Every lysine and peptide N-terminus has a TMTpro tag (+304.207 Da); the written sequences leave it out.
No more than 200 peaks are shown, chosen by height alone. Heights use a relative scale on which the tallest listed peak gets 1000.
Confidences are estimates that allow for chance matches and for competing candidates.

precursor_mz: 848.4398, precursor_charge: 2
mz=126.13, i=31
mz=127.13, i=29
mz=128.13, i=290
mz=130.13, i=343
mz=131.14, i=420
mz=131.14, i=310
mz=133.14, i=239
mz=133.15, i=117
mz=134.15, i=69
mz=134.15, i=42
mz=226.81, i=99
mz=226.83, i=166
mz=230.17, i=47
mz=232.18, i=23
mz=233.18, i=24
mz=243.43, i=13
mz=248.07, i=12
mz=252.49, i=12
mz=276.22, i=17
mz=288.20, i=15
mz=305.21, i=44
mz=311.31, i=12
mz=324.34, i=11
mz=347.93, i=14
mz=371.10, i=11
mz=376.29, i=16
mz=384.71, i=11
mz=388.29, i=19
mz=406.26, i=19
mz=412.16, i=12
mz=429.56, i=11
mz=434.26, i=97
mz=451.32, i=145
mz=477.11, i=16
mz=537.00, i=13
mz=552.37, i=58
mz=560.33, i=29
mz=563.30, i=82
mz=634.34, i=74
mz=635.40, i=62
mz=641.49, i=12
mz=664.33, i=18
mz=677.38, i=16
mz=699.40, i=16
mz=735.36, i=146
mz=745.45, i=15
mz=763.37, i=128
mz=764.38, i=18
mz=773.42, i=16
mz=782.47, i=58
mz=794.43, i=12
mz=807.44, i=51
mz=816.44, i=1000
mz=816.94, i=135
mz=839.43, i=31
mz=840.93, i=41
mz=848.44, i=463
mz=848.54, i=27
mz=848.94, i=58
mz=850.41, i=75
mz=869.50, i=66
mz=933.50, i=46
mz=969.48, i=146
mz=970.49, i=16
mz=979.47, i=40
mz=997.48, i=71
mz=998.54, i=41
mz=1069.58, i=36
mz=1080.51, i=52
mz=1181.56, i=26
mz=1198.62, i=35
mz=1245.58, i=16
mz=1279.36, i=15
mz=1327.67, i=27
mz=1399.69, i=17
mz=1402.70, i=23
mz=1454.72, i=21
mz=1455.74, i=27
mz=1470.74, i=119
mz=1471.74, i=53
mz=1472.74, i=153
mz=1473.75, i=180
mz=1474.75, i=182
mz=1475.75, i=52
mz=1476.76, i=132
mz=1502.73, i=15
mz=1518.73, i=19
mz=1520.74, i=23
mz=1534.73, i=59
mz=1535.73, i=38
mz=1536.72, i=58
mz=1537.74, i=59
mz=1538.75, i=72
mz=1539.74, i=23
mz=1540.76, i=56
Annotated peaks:
mz,ion
126.13,reporter
127.13,reporter
128.13,reporter
130.13,reporter
131.14,reporter
131.14,reporter
133.14,reporter
133.15,reporter
134.15,reporter
134.15,reporter
305.21,intact tag
406.26,a1
434.26,b1
451.32,y1
552.37,y2
563.30,b2
634.34,b3
635.40,y3-CH4SO
699.40,y3
763.37,b4
764.38,b4 iso1
782.47,y4-CH4SO
816.44,precursor-CH4SO^2
816.94,precursor-CH4SO^2 iso1
839.43,precursor-H2O^2
848.44,precursor^2
848.94,precursor^2 iso1
850.41,b5
869.50,y5-CH4SO
933.50,y5
969.48,a6
970.49,a6 iso1
979.47,b6-H2O
997.48,b6
998.54,y6-CH4SO
1069.58,y7-CH4SO
1080.51,b7-CH4SO
1181.56,b8-CH4SO
1198.62,y8-CH4SO
Possible sequences:
1) EEAESFM[Oxidation]TK, very high
Elemental formula: C61[13C]14H120N12[15N]4O25S; Calculated monoisotopic mass: 1694.8682 Da; Mass error: -1.9 ppm; Matched intensity: 68%; Cleavages seen: 8 of 8; Precursor neutral mass: 1694.865 Da; Order not fixed by the main ion series: none

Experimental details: The protease here was trypsin. These spectra were measured on Orbitrap Fusion Lumos.